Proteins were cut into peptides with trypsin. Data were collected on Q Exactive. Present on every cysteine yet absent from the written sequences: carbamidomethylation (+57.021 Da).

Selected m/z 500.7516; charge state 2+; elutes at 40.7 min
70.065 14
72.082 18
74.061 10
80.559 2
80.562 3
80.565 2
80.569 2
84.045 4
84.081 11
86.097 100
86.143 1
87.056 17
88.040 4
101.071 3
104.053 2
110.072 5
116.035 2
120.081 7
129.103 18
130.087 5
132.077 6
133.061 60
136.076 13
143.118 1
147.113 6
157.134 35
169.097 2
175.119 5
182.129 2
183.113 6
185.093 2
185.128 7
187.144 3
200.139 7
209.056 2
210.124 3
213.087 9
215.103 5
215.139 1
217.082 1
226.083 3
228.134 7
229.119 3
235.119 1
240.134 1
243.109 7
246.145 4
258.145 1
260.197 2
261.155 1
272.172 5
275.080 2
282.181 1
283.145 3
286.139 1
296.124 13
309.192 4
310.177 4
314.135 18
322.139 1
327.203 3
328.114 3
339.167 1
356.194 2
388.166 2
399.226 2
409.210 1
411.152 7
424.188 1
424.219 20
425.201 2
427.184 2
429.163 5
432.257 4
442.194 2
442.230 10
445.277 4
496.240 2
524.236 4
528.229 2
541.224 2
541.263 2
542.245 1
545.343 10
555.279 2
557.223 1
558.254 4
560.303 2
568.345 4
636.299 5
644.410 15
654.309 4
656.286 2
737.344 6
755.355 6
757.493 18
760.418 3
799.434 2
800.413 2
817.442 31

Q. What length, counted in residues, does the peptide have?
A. 9 residues in total.

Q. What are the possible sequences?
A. QVVDPDTLN (99%)

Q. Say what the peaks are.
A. 70.065 -> Imm-P; 72.082 -> Imm-V; 74.061 -> Imm-T; 84.045 -> Imm-Q-NH3; 86.097 -> Imm-L/I; 87.056 -> Imm-N; 88.040 -> Imm-D; 101.071 -> a1; 116.035 -> y1-NH3; 133.061 -> y1; 185.093 -> int. DP-CO; 187.144 -> int. TL-CO; 200.139 -> a2; 210.124 -> b2-H2O; 213.087 -> int. DP; 215.103 -> int. VD; 215.139 -> int. TL; 217.082 -> int. DT; 228.134 -> b2; 229.119 -> y2-NH3; 246.145 -> y2; 296.124 -> int. PDT-H2O; 309.192 -> b3-H2O; 310.177 -> b3-NH3; 314.135 -> int. PDT; 327.203 -> b3; 328.114 -> int. DPD; 424.219 -> b4-H2O; 425.201 -> b4-NH3; 427.184 -> int. VDPD; 429.163 -> int. DPDT; 442.230 -> b4; 541.263 -> y5-H2O; 542.245 -> y5-NH3; 636.299 -> b6-H2O; 654.309 -> b6; 656.286 -> y6-H2O; 737.344 -> b7-H2O; 755.355 -> b7
Likely also present: AIGSLDNALK (2+, m/z 501.29): 147.113 -> y1; 185.128 -> b2; 260.197 -> y2; 445.277 -> y4; 560.303 -> y5; 760.418 -> y7; 817.442 -> y8